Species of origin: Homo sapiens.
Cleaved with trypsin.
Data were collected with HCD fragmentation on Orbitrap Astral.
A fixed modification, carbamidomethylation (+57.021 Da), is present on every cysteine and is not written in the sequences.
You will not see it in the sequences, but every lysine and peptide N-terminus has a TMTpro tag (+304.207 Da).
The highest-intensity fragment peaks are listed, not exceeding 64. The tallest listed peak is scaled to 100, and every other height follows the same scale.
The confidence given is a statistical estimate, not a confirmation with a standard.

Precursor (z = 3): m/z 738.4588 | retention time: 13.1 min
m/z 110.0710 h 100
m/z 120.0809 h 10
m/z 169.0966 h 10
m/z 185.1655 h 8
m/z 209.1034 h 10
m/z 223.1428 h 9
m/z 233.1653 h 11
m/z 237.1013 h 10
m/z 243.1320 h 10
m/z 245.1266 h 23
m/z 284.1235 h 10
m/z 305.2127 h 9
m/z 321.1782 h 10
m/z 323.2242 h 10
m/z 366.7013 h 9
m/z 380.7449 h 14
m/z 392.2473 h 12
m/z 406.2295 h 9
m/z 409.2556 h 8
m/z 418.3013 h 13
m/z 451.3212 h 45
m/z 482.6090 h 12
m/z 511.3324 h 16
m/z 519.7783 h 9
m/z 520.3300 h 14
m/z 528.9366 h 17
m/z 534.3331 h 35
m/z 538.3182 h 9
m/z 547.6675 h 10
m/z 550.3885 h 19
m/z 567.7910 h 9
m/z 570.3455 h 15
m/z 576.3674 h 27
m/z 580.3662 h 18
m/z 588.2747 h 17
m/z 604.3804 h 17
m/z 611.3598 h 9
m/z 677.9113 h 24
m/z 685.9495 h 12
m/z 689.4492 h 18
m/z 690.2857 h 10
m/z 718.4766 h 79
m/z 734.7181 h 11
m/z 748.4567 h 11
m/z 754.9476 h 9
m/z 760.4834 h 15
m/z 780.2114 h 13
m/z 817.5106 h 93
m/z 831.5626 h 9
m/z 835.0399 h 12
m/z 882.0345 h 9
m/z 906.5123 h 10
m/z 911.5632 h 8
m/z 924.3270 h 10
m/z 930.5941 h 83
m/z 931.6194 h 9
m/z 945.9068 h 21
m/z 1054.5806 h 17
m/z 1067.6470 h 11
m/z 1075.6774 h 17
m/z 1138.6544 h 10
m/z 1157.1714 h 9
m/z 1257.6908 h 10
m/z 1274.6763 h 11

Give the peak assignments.
451.3212 → y1+ +K
550.3885 → y2+ +V
718.4766 → y4+ +PA
831.5626 → y5+ +L
1075.6774 → y7+ +PF
911.5632 → y15++
392.2473 → b1+ +S
576.3674 → b3+ +LA
689.4492 → b4+ +L
760.4834 → b5+ +A
817.5106 → b6+ +G
930.5941 → b7+ +I
1067.6470 → b8+ +H
534.3331 → b8++
748.4567 → b12++
882.0345 → b15++ +PAV
169.0966 → AP internal
209.1034 → HA internal
245.1266 → PF internal
110.0710 → H immonium
120.0809 → F immonium
305.2127 → whole tag

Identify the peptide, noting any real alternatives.
SLALAGIHAPFLPAVK - 0.99

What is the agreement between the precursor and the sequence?
theoretical_mz=738.4604; error=-2.1 ppm.

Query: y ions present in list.
y1, y2, y4, y5, y7 and y15.

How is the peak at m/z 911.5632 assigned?
m/z 911.5632 is y15++: the last 15 residues (LALAGIHAPFLPAVK), charge 2+.

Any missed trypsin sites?
No, none.